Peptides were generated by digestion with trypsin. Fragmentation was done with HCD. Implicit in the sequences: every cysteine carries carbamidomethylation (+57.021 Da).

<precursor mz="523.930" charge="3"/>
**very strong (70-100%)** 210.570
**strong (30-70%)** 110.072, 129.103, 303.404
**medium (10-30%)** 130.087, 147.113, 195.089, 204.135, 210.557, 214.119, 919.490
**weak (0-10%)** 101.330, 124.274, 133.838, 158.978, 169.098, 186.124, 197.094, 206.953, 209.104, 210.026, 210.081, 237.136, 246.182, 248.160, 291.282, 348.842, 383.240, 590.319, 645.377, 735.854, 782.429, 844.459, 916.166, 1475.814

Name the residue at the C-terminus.
The residue is lysine (K).

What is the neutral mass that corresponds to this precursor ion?
It comes to 1568.768 Da, via (m/z − 1.00728) × 3.

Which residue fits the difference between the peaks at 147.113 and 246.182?
The residue mass of valine (V) is 99.068, which matches the gap of 99.069.

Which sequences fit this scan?
  VNAHGHGDHYVHVK, confident

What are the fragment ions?
* 110.072 = imm. H
* 129.103 = y1-H2O
* 130.087 = y1-NH3
* 147.113 = y1
* 186.124 = a2
* 197.094 = b2-NH3
* 214.119 = b2
* 246.182 = y2
* 383.240 = y3
* 645.377 = y5
* 735.854 = y13²⁺
* 782.429 = y6